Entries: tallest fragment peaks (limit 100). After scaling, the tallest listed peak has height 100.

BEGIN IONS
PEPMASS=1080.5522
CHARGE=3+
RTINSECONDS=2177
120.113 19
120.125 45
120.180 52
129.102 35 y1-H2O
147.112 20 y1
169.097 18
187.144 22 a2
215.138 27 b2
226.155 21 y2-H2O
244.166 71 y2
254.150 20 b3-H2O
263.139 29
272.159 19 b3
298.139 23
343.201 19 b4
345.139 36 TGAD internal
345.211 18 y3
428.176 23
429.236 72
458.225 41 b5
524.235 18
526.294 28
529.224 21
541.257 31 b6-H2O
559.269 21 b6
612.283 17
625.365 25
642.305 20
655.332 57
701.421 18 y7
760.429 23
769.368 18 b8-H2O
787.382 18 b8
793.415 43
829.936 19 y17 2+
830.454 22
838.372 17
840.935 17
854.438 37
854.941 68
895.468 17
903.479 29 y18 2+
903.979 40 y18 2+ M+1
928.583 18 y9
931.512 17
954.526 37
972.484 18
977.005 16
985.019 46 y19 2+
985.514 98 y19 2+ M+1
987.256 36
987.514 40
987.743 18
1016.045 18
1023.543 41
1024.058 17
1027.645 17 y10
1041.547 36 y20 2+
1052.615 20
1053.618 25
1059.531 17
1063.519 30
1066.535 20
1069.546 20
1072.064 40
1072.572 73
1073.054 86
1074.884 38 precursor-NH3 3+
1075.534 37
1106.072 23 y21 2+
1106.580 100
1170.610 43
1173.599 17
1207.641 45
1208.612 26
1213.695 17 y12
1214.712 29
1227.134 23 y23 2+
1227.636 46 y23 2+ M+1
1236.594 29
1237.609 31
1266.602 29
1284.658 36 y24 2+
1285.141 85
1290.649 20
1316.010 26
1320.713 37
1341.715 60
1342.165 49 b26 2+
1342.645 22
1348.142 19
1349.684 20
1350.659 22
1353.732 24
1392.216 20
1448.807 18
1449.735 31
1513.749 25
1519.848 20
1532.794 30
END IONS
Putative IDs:
1. LTGADTLDNQEIYFSSAEAGEVKVSGIVTPK	0.99
PTMs: none
Molecular formula: C142H227N35O51
Theoretical neutral mass: 3238.6245 Da
Matched intensity: 31%
Likely co-fragmented peptide: AAALQAVPAEKTPVSPAEEIPASPAGMPEPAEL (3+), giving 429.236 = y4, 526.294 = b6, 625.365 = b7, 655.332 = y6, 1266.602 = y13

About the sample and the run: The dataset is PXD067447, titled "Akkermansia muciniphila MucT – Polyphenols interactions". Organism: Akkermansia muciniphila ATCC BAA-835. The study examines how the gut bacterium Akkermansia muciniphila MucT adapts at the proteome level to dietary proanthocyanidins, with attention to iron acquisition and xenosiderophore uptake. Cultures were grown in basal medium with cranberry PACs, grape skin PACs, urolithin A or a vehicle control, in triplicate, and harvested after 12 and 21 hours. Digested with trypsin. How were the spectra acquired? On Orbitrap Exploris 480, using HCD.